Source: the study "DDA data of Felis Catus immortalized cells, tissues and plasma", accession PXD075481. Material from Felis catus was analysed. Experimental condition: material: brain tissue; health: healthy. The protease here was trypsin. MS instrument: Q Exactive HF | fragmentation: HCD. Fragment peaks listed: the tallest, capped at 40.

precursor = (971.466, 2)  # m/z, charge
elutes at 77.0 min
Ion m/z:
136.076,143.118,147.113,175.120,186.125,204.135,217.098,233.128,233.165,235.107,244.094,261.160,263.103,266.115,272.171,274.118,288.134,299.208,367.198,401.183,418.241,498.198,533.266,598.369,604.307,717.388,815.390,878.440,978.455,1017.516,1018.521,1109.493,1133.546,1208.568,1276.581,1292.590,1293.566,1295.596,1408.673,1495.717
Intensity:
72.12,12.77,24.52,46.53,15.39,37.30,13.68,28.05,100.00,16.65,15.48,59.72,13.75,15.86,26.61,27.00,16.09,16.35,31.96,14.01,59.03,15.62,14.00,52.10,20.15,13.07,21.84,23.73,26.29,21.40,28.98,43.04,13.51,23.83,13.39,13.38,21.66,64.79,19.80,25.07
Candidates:
  EGPYSISVMYGEEEVPR	99%
PTMs: none
Share of listed intensity explained: 34%
Protein match: Calponin-homology (CH) domain-containing protein (FLNA, A0ABI7VSR4)
Order not shown by the fragments: E1-Y4, G11-V15
Peak identities:
175.12	y1
272.17	y2
815.39	y7
978.46	y8
1109.49	y9
1208.57	y10
1295.60	y11
1408.67	y12
1495.72	y13
266.12	b3-H2O
136.08	imm Y